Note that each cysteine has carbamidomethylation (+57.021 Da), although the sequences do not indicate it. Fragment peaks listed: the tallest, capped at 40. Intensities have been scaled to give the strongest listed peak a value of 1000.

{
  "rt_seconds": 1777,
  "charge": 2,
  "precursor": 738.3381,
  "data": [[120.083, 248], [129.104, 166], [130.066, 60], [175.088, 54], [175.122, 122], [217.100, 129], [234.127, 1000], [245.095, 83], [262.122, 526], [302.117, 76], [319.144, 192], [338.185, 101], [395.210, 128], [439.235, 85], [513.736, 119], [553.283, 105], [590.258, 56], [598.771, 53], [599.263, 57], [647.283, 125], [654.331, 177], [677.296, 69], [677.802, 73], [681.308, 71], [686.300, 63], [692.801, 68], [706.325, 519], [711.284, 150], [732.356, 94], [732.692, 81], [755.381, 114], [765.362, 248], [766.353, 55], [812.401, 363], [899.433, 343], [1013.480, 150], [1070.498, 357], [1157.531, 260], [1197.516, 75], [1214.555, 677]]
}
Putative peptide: NFGSGNSGTTNTYR (99%)
Mods: none
Error: +12.2 ppm
Share of listed intensity explained: 70%
Residues whose order the peaks leave open: none
Annotation: F immonium (120.083), y1 (175.122), a2 (234.127), b2-NH3 (245.095), b2 (262.122), b3-NH3 (302.117), b3 (319.144), y2 (338.185), y3 (439.235), y4 (553.283), y12-H2O^2 (598.771), y12-NH3^2 (599.263), y5 (654.331), y13^2 (681.308), y6 (755.381), y7 (812.401), y8 (899.433), y9 (1013.480), y10 (1070.498), y11 (1157.531), y12-NH3 (1197.516), y12 (1214.555)

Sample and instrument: Protease used: trypsin. Setup: Q Exactive HF-X, HCD.